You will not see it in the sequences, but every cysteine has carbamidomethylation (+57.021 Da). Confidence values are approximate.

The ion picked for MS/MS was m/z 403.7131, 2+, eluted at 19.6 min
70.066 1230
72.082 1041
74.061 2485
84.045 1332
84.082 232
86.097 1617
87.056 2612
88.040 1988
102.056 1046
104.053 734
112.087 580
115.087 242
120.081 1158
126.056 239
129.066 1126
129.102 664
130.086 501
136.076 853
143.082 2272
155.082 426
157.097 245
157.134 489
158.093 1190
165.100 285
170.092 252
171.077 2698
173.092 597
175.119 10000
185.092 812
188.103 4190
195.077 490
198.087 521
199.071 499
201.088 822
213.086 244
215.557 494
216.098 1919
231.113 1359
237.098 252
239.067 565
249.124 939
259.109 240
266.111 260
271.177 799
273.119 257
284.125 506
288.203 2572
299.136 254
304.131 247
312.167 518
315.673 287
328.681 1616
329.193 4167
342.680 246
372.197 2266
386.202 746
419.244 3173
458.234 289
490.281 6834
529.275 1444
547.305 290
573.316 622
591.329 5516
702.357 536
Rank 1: NTTAMLR
Estimated confidence: 0.99
Formula: C32H59N11O11S
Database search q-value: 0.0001
Source protein: Secreted protein (FRAAL1879, Q0RPK2)
Species: Frankia alni
Residues whose order the peaks leave open: N1-T2
Identified fragments: y1 (175.119); y2 (288.203); y3 (419.244); y4 (490.281); y5 (591.329); b2 (216.098); y1-NH3 (158.093); y2-NH3 (271.177); y5-H2O (573.316); b2-H2O (198.087); b2-NH3 (199.071); b3-H2O (299.136); a1 (87.056); a2 (188.103); internal TA-H2O (155.082); internal TA (173.092); internal TAM (304.131); immonium T (74.061); immonium L/I (86.097); immonium M (104.053); immonium R-NH3 (112.087)

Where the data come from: The sample originates from Frankia alni ACN14a. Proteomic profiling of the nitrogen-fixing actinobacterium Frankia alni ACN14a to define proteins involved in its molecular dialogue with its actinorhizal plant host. Recorded for this sample: strain: ACN14a. The digesting enzyme was trypsin. MS/MS acquired on Q Exactive.